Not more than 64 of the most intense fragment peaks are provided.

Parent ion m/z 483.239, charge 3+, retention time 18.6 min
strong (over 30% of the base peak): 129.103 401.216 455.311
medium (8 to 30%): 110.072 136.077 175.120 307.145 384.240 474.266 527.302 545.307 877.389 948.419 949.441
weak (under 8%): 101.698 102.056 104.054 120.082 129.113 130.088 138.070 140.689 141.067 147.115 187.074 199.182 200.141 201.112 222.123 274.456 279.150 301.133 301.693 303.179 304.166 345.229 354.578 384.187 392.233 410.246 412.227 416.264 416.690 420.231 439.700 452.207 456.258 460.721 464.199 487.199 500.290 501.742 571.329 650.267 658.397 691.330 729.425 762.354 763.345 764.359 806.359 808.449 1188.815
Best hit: ADYHYLNAVPER [99%]
PTMs: none
Chemical formula: C65H94N18O20
Monoisotopic mass: 1446.6892 Da
Intensity explained: 37%
From protein: Proline--tRNA ligase (proS, A0A8S0WQD2)
Protein's organism: Acididesulfobacillus acetoxydans
Observed mass: 1446.695 Da
Residues the ladder does not order: A1-D2, Y3-H4
Annotation: 102.056 is immonium E; 110.072 is immonium H; 129.113 is immonium R; 136.077 is immonium Y; 175.120 is y1; 187.074 is b2; 201.112 is y3++; 304.166 is y2; 384.187 is y3-NH3; 401.216 is y3; 464.199 is int. YHY; 487.199 is b4; 500.290 is y4; 571.329 is y5; 650.267 is b5; 763.345 is b6; 877.389 is b7; 948.419 is b8

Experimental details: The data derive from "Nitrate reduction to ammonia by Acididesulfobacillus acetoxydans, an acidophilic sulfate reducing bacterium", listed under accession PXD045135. This sample is of Acididesulfobacillus acetoxydans origin. Sample conditions: strain: DSM 29876; material: cells; medium: anoxic basal medium with glycerol and yeast extract; time: mid-exponential phase; treatment: sulfate as electron acceptor (20 mM sulfate). Proteolysis was carried out with trypsin. Recorded with HCD fragmentation (instrument: Orbitrap Exploris 480).